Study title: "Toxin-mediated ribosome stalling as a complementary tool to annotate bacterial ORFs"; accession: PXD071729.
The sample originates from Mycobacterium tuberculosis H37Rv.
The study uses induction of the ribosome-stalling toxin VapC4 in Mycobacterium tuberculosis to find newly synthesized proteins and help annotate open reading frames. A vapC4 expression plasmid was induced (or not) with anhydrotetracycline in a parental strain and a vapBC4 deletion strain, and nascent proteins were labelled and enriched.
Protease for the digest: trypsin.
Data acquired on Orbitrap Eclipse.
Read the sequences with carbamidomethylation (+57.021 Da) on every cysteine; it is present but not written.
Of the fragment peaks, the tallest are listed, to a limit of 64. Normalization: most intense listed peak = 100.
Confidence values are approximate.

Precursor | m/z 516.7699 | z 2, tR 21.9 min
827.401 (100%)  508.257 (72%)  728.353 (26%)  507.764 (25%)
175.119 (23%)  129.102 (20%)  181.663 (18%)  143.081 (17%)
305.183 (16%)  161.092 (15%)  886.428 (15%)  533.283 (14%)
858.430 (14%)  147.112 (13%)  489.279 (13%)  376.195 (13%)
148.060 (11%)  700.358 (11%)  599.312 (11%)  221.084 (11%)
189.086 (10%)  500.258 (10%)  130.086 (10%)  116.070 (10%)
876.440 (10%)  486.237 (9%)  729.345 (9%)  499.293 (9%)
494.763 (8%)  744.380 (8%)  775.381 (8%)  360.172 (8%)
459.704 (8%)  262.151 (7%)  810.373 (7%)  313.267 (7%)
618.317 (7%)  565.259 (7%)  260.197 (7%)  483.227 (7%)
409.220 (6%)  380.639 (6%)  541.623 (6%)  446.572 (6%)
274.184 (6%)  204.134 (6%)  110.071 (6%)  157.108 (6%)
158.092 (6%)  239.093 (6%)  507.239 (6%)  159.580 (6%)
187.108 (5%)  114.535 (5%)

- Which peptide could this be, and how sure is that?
  REEALETGK (prob. 0.99)

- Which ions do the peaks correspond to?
  y1 (147.11); y2 (204.13); y3 (305.18); y8 (876.44); b4 (486.24); b5 (599.31); b6 (728.35); b8 (886.43); y1-H2O (129.10); y1-NH3 (130.09); y2-NH3 (187.11); y8-H2O (858.43); a6 (700.36); precursor-H2O 2+ (507.76); precursor-NH3 2+ (508.26)

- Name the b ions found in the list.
  b4, b5, b6 and b8.